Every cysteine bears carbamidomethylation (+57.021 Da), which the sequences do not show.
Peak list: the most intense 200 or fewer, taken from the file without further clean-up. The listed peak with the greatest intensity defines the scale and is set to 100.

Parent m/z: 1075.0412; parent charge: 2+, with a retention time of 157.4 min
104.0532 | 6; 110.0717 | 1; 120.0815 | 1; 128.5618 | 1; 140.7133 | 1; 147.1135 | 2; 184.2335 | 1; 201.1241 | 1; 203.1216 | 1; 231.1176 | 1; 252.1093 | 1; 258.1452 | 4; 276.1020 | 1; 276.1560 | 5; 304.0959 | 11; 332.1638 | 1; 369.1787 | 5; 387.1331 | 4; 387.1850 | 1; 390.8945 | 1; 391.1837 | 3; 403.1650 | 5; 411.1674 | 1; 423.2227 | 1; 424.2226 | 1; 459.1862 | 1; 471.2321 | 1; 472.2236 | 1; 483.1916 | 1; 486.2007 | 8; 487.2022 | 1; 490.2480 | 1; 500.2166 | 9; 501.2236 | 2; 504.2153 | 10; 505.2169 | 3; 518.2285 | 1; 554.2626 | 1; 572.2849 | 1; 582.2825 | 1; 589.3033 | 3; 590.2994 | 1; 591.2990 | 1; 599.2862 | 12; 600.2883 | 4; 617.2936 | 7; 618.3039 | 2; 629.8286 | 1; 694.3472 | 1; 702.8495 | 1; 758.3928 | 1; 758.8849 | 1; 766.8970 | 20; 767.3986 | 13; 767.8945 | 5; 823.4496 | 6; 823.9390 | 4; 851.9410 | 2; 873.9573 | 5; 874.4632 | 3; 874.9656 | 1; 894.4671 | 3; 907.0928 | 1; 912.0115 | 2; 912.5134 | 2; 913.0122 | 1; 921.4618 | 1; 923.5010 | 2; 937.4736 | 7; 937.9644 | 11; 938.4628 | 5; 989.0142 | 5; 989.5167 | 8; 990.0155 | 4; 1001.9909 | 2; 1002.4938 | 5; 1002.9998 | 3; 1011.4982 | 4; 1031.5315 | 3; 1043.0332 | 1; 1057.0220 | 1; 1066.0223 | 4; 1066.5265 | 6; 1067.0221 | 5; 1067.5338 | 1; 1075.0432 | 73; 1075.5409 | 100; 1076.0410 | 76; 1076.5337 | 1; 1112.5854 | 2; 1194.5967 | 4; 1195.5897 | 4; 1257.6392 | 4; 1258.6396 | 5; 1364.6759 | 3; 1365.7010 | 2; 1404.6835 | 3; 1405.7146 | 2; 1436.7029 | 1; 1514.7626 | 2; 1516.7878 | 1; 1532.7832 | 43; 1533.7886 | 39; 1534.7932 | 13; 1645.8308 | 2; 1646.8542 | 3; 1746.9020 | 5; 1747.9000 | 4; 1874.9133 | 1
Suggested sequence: GDMVTLPAGIYHRFTVDEK - 99%
Modifications: none; Chemical formula: C96H149N25O29S; Theoretical neutral mass: 2148.0674 Da; Precursor mass error: +0.2 ppm; Bond coverage: 14 of 18; Protein: Acireductone dioxygenase (ADI1, Q9BV57); Observed mass: 2148.068 Da; Order not fixed by the main ion series: G1-D2, P7-A8, G9-I10, R13-F14
Interpreted peaks:
1075.5409	precursor++ M+1
1076.0410	precursor++ M+2
1075.0432	precursor++
1532.7832	y13
1533.7886	y13 M+1
766.8970	y13++
767.3986	y13++ M+1
1534.7932	y13 M+2
599.2862	b6-H2O
304.0959	b3
504.2153	b5
989.5167	y17++ M+1
486.2007	b5-H2O
937.4736	b17++
617.2936	b6
104.0532	M immonium
1066.5265	precursor-H2O++ M+1
823.4496	y14++
1067.0221	precursor-H2O++ M+2
873.9573	y15++
276.1560	y2
989.0142	y17++
1746.9020	y15
403.1650	b4
767.8945	y13++ M+2
990.0155	y17++ M+2
1066.0223	precursor-H2O++
1747.9000	y15 M+1
1194.5967	y9
600.2883	b6-H2O M+1
1195.5897	y9 M+1
258.1452	y2-H2O
505.2169	b5 M+1
874.4632	y15++ M+1
391.1837	y3
1364.6759	y11
1031.5315	y8
589.3033	a6
894.4671	y7
147.1135	y1
923.5010	y16++
1001.9909	b18++
1514.7626	y13-H2O
332.1638	internal MVT
1076.5337	precursor++ M+3
471.2321	internal GIYH
874.9656	y15++ M+2
591.2990	y5
758.3928	y13-NH3++
201.1241	internal VT
490.2480	y4
276.1020	a3
203.1216	internal MV-CO
231.1176	internal MV
120.0815	F immonium
110.0717	H immonium
487.2022	b5-H2O M+1

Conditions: The sample was obtained from Homo sapiens. Recorded for this sample: method: Q Exactive, LC-MS/MS. Digestion of the proteins employed trypsin. Fragmentation was carried out by HCD.